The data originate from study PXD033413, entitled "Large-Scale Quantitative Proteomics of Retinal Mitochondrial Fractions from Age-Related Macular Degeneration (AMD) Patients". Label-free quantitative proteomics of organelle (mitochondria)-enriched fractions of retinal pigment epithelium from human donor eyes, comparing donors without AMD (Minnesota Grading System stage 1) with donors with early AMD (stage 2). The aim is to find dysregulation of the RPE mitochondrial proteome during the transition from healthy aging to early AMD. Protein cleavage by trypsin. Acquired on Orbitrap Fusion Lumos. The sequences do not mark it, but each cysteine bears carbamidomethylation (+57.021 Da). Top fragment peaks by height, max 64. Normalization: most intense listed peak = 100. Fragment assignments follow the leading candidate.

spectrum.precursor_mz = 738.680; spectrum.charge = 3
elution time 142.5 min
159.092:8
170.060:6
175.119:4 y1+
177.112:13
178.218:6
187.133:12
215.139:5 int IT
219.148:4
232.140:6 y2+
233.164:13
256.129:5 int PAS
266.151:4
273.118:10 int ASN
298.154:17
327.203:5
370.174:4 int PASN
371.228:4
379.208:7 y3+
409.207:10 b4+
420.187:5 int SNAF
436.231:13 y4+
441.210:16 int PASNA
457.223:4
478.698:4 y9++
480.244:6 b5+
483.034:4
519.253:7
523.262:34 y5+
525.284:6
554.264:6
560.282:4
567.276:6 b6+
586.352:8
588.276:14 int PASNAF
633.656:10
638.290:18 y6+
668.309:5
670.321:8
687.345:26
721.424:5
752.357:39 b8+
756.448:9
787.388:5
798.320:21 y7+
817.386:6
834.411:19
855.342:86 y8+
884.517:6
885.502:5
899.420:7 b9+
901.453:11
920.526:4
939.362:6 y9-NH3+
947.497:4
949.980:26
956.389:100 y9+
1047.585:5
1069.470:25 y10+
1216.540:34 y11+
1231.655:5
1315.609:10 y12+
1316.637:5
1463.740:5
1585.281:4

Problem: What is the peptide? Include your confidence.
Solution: [-17.0265]-QSLPASNAFVFITGCDSGFGR
Confidence: 0.99
Alternative assignments: -

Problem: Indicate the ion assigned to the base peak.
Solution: The peak at m/z 956.389 is the ion y9+, which here means the last 9 residues (TGCDSGFGR), charge 1+.

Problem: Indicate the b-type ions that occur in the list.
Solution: b4, b5, b6, b8 and b9.